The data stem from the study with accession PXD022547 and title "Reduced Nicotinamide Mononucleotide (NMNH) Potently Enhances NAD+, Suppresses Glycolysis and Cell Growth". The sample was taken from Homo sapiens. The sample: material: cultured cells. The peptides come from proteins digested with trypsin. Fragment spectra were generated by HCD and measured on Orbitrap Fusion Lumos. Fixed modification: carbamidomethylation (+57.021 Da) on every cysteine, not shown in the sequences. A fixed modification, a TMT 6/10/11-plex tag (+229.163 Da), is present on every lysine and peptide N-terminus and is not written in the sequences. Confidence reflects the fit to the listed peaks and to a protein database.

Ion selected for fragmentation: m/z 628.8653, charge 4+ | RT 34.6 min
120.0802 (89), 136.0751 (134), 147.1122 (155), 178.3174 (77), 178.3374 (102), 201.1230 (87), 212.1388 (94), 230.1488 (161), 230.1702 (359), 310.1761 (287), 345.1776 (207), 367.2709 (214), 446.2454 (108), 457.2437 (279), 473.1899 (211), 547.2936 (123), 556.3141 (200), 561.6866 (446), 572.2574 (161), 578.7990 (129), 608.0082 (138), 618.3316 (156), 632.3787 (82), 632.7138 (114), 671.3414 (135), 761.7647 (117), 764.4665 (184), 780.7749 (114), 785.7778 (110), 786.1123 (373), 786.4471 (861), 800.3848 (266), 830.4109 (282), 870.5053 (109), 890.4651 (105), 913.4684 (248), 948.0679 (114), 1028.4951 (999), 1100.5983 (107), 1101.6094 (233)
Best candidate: SETAPDSYKVQDKK (90%)
PTMs: only the fixed ones
Chemical formula: C100[13C]16H190N22[15N]4O34
Explained intensity: 26%
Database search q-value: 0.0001
Source protein: Ensconsin (MAP7, Q14244)
Precursor neutral mass: 2511.432 Da
Annotation:
mz,ion
561.6866,y8+++
230.1702,intact tag
830.4109,b6
367.2709,y2++
618.3316,b4
136.0751,imm. Y
547.2936,b3
948.0679,y10++
632.7138,y10+++ isotope
446.2454,b2
890.4651,b12++
632.3787,y10+++